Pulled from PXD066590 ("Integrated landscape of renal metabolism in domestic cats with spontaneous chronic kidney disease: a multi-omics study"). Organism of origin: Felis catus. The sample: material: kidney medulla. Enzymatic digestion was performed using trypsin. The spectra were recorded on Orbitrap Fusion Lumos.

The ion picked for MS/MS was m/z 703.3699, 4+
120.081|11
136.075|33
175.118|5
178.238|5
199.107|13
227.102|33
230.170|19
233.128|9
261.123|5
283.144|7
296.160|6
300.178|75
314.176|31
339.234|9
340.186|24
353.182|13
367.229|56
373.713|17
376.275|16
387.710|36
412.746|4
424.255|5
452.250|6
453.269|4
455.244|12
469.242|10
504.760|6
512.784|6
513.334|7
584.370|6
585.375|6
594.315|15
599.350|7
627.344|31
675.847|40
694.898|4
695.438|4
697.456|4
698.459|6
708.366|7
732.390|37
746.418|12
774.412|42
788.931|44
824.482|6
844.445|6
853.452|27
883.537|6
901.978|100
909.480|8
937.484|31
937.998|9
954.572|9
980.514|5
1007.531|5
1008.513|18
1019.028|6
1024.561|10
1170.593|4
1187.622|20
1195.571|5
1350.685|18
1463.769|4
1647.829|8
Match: [+229.1629]-HPYFYAPELLYYAEEYK[+229.1629]GV [secure]
Mods: a TMT 6/10/11-plex tag on the N-terminus and a TMT 6/10/11-plex tag on K17
Theoretical neutral mass: 2809.4409 Da
Precursor mass error: +3.4 ppm
Explained intensity: 75%
Cleavages seen: 13 of 18
Protein match: Albumin (ALB, P49064)
Protein positions: 170-188
Organism: Felis catus
Cleavage: one end was not made by the enzyme
Labelled peaks:
120.081|11 (imm(F))
136.075|33 (imm(Y))
175.118|5 (none)
178.238|5 (none)
199.107|13 (internal-PE-CO)
227.102|33 (internal-PE)
230.170|19 (tag ion)
233.128|9 (internal-PY-CO)
261.123|5 (internal-PY)
283.144|7 (none)
296.160|6 (none)
300.178|75 (none)
314.176|31 (b(3)²⁺)
339.234|9 (a(1))
340.186|24 (internal-PEL)
353.182|13 (none)
367.229|56 (b(1))
373.713|17 (none)
376.275|16 (none)
387.710|36 (b(4)²⁺)
412.746|4 (y(5)²⁺)
424.255|5 (none)
452.250|6 (none)
453.269|4 (none)
455.244|12 (none)
469.242|10 (b(5)²⁺)
504.760|6 (b(6)²⁺)
512.784|6 (y(7)²⁺)
513.334|7 (none)
584.370|6 (none)
585.375|6 (none)
594.315|15 (y(8)²⁺)
599.350|7 (a(3))
627.344|31 (b(3))
675.847|40 (y(9)²⁺)
694.898|4 (none)
695.438|4 (y(4))
697.456|4 (none)
698.459|6 (none)
708.366|7 (none)
732.390|37 (y(10)²⁺)
746.418|12 (a(4))
774.412|42 (b(4))
788.931|44 (y(11)²⁺)
824.482|6 (y(5))
844.445|6 (y(12)-H2O²⁺)
853.452|27 (y(12)²⁺)
883.537|6 (none)
901.978|100 (y(13)²⁺)
909.480|8 (none)
937.484|31 (b(5))
937.998|9 (none)
954.572|9 (none)
980.514|5 (none)
1007.531|5 (y(7)-NH3)
1008.513|18 (b(6))
1019.028|6 (y(15)²⁺)
1024.561|10 (y(7))
1170.593|4 (y(8)-NH3)
1187.622|20 (y(8))
1195.571|5 (none)
1350.685|18 (y(9))
1463.769|4 (y(10))
1647.829|8 (none)